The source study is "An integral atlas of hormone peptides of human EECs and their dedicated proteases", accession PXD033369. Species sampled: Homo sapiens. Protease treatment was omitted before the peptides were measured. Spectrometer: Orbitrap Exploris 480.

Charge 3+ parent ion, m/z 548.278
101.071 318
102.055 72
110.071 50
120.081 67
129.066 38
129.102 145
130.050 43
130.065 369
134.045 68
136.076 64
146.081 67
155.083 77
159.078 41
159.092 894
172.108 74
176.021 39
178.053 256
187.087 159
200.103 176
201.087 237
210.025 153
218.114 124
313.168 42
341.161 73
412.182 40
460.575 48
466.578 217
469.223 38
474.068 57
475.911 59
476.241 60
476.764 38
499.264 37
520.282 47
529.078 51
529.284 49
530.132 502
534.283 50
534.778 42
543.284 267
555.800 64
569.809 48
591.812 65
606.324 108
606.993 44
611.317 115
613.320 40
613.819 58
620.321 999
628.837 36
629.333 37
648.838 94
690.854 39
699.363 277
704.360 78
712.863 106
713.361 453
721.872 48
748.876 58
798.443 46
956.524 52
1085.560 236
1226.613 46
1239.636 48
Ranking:
  VDREKGLSAEPGWQA: strong
Modified residues: none; Theoretical neutral mass: 1641.8111 Da; Bonds covered: 6 of 14; From protein: Chromogranin-A (CHGA, P10645); Organism: Homo sapiens; Neutral mass: 1641.812 Da
Explained peaks: 101.07 is Q immonium, 102.06 is E immonium, 155.08 is int PG, 159.08 is int SA, 159.09 is W immonium, 200.10 is y2-18, 201.09 is y2-17, 218.11 is y2, 341.16 is int PGW, 469.22 is int PGWQ, 534.28 is b10-18^2+, 543.28 is b10^2+, 591.81 is b11^2+, 611.32 is b5-17, 620.32 is b12^2+, 704.36 is b13-18^2+, 713.36 is b13^2+, 798.44 is b7, 956.52 is b9, 1085.56 is b10, 1239.64 is b12